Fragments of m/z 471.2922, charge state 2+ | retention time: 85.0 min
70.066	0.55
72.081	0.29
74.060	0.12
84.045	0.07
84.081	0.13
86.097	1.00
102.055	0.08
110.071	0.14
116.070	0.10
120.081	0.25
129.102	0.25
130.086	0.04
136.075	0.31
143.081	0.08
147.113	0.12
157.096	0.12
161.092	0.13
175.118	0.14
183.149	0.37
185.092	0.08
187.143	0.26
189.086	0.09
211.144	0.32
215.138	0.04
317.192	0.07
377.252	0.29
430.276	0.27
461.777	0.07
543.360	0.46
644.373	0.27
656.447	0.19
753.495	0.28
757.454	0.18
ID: STPLIIAAR
Match probability: 99%
Modified residues: none
Chemical formula: C42H76N12O12
Calculated monoisotopic mass: 940.5706 Da
Share of listed intensity explained: 61%
Bond coverage: 6 of 8
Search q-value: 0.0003
From protein: Protein fem-1 homolog B (FEM1B, Q9UK73)
Position in protein: 47-55
Organism: Homo sapiens
Neutral mass: 940.570 Da
Fragment matches: 86.10 imm. L/I; 70.07 imm. P; 543.36 y5; 183.15 PL-28 internal; 211.14 PL internal; 377.25 y7^2; 753.50 y7; 430.28 y4; 656.45 y6; 175.12 y1; 161.09 a2; 74.06 imm. T; 189.09 b2; 143.08 AA internal; 317.19 y3

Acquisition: The sample was taken from Homo sapiens. The sample: strain: MiaPaCa-2; material: cell lysate immunoprecipitate; genotype: GFP-NUPR1 overexpression; treatment: control (complete DMEM); time: 24 h; extract: anti-GFP immunoprecipitation (GFP-Trap). The enzyme used for digestion was trypsin. Mass spectrometer: Q Exactive Plus. Fragmentation method: HCD.